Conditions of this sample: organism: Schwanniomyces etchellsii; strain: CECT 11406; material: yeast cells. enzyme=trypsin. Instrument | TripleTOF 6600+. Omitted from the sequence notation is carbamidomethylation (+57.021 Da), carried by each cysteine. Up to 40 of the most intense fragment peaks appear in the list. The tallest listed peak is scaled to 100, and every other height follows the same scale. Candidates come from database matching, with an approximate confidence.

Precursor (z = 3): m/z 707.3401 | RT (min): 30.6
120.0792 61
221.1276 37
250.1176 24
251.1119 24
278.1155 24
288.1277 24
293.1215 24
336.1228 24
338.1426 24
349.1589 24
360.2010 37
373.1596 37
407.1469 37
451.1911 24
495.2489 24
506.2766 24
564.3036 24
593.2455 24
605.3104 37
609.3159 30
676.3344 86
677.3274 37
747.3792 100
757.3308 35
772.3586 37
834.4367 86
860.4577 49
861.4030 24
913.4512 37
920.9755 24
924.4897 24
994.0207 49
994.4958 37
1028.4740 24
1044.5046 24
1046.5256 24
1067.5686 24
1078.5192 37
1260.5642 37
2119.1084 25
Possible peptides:
1. NYASASYFAGEVLAASASGQR | very likely, 90%
Chemical formula: C92H138N26O32
Precursor mass error: +0.7 ppm
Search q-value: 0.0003
Observed mass: 2118.998 Da
Peaks accounted for: 120.08 imm F, 250.12 a2, 278.12 b2, 349.16 b3, 360.20 y3, 564.30 y12-18^2, 605.31 y6, 676.33 y7, 747.38 y8, 757.33 b7, 860.46 y9, 913.45 y19-17^2, 994.50 y20-18^2, 1260.56 b12